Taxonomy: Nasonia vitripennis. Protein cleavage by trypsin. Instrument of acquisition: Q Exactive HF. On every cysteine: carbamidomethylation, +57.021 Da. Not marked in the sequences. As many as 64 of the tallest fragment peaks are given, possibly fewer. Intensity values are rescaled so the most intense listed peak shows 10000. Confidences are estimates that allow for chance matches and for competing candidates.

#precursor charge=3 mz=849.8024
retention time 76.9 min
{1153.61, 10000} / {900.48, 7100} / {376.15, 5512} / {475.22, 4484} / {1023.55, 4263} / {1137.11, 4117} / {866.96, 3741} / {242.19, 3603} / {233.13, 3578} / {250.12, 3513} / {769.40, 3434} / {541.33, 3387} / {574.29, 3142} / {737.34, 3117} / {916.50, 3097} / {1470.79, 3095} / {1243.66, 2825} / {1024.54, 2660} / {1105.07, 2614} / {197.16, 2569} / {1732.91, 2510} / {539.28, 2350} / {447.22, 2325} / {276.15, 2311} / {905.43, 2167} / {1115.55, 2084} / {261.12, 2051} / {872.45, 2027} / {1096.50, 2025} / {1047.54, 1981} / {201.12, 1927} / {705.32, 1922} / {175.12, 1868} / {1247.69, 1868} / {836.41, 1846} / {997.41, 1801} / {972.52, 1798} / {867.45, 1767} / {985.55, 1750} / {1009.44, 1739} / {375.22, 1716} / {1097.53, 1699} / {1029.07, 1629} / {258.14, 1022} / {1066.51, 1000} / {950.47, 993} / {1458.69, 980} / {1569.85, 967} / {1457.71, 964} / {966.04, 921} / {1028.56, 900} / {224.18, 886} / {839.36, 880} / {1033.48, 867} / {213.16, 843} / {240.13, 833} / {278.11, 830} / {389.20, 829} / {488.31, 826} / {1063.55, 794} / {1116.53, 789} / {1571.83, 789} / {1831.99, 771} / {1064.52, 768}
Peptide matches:
* KIPYDVVYVNLSQKPEWLVEK (prob. 0.99)
Calculated mass: 2546.3785 Da
Precursor mass error: +2.7 ppm
Backbone bonds with an ion: 14 of 20
Protein match: Uncharacterized protein (A0A7M7HIQ2)
Residues the ladder does not order: K1-I2, N10-L11, S12-Q13, P15-W17, E20-K21
Peak identities: 224.18 [b2-H2O], 242.19 [b2], 258.14 [y2-H2O], 276.15 [y2], 375.22 [y3], 376.15 [int(PYD)], 475.22 [int(PYDV)], 488.31 [y4], 574.29 [int(PYDVV)], 737.34 [int(PYDVVY)], 769.40 [y19+++], 866.96 [y14++], 900.48 [y7], 916.50 [y15++], 966.04 [y16++], 1023.55 [y17++], 1028.56 [y8], 1105.07 [y18++], 1153.61 [y19++], 1243.66 [y10], 1470.79 [y12], 1569.85 [y13], 1732.91 [y14], 1831.99 [y15]